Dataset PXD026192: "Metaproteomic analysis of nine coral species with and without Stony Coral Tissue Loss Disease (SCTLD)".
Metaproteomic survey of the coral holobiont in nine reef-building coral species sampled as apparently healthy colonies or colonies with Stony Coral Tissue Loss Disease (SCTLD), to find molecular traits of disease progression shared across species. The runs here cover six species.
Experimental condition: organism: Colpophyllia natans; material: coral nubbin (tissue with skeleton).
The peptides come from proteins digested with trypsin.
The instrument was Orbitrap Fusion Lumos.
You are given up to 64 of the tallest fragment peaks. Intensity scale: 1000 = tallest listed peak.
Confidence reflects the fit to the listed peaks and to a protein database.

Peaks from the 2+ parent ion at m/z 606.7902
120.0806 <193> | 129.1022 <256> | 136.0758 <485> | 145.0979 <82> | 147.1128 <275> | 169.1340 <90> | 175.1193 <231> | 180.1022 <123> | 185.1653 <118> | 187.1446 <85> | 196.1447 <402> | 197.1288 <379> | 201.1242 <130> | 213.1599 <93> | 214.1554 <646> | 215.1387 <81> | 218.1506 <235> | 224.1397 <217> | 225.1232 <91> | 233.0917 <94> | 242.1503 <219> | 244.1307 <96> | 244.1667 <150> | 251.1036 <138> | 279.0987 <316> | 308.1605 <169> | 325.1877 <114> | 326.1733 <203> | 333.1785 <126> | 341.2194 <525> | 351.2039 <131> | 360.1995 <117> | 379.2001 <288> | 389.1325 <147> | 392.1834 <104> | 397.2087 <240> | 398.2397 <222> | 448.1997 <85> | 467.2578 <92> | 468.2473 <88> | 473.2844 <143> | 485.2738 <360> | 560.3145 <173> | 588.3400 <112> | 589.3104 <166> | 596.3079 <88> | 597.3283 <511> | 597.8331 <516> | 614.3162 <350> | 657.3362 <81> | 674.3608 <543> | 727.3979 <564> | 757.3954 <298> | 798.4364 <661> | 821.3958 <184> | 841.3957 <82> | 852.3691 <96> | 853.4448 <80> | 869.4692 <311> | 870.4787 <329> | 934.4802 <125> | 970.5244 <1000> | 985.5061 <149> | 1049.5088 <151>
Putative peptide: YDLM[Oxidation]NSINAR
Estimated confidence: 99%
Other possibilities: nothing close
Chemical formula: C50H81N15O18S | Theoretical neutral mass: 1211.5605 Da | Precursor error: +4.4 ppm | Bonds covered: 8 of 9
Peak identities: y6 = 674.3608 | imm Y = 136.0758 | y8-CH4SO = 870.4787 | b2 = 279.0987 | y7-CH4SO = 757.3954 | y1 = 175.1193 | y7 = 821.3958 | y5 = 560.3145 | y9 = 1049.5088 | y9-CH4SO = 985.5061 | y4 = 473.2844 | a2 = 251.1036 | y8 = 934.4802 | y3 = 360.1995 | b3 = 392.1834 | y6-NH3 = 657.3362
Looks chimeric with: QLTAALESGPPK, charge 2, m/z 606.34; its peaks: y1 = 147.1128 | b2 = 242.1503 | y2 = 244.1667 | y3 = 341.2194 | y4 = 398.2397 | b5 = 485.2738 | y6 = 614.3162 | b7 = 727.3979 | y8 = 798.4364 | y9 = 869.4692 | y10 = 970.5244